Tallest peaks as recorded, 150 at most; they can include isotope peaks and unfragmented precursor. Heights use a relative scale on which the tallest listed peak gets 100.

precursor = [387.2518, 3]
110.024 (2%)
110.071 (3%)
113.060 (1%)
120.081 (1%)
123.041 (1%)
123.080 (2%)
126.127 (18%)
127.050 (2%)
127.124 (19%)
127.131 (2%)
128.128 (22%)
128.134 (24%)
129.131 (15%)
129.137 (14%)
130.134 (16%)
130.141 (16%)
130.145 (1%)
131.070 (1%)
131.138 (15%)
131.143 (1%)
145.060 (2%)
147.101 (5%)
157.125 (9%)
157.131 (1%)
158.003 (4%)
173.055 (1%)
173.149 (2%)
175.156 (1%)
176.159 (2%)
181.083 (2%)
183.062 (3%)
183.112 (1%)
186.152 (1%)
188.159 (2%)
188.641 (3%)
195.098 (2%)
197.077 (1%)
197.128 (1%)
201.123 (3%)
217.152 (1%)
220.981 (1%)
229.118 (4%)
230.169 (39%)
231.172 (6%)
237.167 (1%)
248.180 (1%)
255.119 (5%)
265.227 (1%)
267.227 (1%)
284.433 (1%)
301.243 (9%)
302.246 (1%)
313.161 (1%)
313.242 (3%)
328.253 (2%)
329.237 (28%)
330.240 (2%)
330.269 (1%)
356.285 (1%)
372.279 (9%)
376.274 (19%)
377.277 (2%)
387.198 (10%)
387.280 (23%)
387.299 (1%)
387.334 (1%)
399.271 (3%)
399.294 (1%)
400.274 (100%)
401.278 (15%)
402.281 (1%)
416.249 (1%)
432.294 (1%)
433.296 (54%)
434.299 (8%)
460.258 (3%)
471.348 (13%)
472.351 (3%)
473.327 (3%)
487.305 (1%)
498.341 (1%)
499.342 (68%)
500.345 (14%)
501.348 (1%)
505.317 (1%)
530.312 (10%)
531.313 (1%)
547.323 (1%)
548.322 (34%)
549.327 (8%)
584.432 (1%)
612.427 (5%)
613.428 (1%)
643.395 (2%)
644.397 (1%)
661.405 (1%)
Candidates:
1) (tmt)-VAVLDGK(tmt) (prob. 0.99)
Elemental formula: C47[13C]8H96N10[15N]2O14
Monoisotopic mass: 1158.7378 Da
Precursor mass error: -3.6 ppm
Bonds covered: 6 of 6
Neutral mass: 1158.734 Da
Residues whose order the peaks leave open: none
Fragment assignments: tag reporter at 126.127, tag reporter at 127.124, tag reporter at 127.131, tag reporter at 128.128, tag reporter at 128.134, tag reporter at 129.131, tag reporter at 129.137, tag reporter at 130.134, tag reporter at 130.141, tag reporter at 130.145, tag reporter at 131.138, tag reporter at 131.143, internal DG-CO at 145.060, internal DG at 173.055, y1++ at 188.641, internal LD-CO at 201.123, y2++ at 217.152, internal LD at 229.118, tag ion at 230.169, tag ion iso1 at 231.172, a1 at 301.243, a1 iso1 at 302.246, b1 at 329.237, b1 iso1 at 330.240, a2 at 372.279, y1 at 376.274, y1 iso1 at 377.277, b2 at 400.274, b2 iso1 at 401.278, b2 iso2 at 402.281, y2 at 433.296, y2 iso1 at 434.299, a3 at 471.348, a3 iso1 at 472.351, b3 at 499.342, b3 iso1 at 500.345, b3 iso2 at 501.348, y3-H2O at 530.312, y3-H2O iso1 at 531.313, y3 at 548.322, y3 iso1 at 549.327, a4 at 584.432, b4 at 612.427, b4 iso1 at 613.428, y4-H2O at 643.395, y4-H2O iso1 at 644.397, y4 at 661.405

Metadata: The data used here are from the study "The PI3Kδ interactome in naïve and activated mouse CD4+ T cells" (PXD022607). The sample under study is from Mus musculus. The sample: material: CD4+ T cell blasts; extract: streptavidin affinity purification; mixed: p110δ-AviTag vs control pull-down, unstimulated vs TCR-stimulated. Cleavage enzyme: trypsin. Spectra from Q Exactive Plus, fragmentation method HCD.